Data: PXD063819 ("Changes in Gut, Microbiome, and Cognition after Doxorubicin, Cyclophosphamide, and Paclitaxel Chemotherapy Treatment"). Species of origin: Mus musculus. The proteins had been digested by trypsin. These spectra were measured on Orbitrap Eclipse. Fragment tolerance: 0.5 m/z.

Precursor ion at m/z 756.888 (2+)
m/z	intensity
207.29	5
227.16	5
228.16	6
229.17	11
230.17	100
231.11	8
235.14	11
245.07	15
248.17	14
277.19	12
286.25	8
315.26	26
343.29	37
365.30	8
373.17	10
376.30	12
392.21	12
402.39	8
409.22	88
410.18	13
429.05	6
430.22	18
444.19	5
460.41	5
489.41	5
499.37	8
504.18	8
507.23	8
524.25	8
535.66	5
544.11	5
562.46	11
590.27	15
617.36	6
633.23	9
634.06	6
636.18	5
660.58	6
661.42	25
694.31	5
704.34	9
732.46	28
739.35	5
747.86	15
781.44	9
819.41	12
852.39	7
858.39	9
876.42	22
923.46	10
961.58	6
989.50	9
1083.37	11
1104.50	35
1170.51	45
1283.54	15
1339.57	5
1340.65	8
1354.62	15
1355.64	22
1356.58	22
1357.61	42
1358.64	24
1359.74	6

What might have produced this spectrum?
(tmt)-LSC(cam)AASGIDFSR (firm)

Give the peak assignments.
  245.07 y2-NH3
  315.26 a1
  343.29 b1
  392.21 y3-NH3
  402.39 a2
  409.22 y3
  410.18 y3+i
  430.22 b2
  507.23 y4-NH3
  524.25 y4
  562.46 a3
  590.27 b3
  661.42 b4
  694.31 y6
  704.34 a5
  732.46 b5
  747.86 precursor-H2O(2+)
  781.44 y7
  819.41 b6
  852.39 y8
  858.39 b7-H2O
  876.42 b7
  923.46 y9
  961.58 a8
  989.50 b8
  1083.37 y10
  1104.50 b9
  1170.51 y11

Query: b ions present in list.
b1, b2, b3, b4, b5, b6, b7, b8 and b9.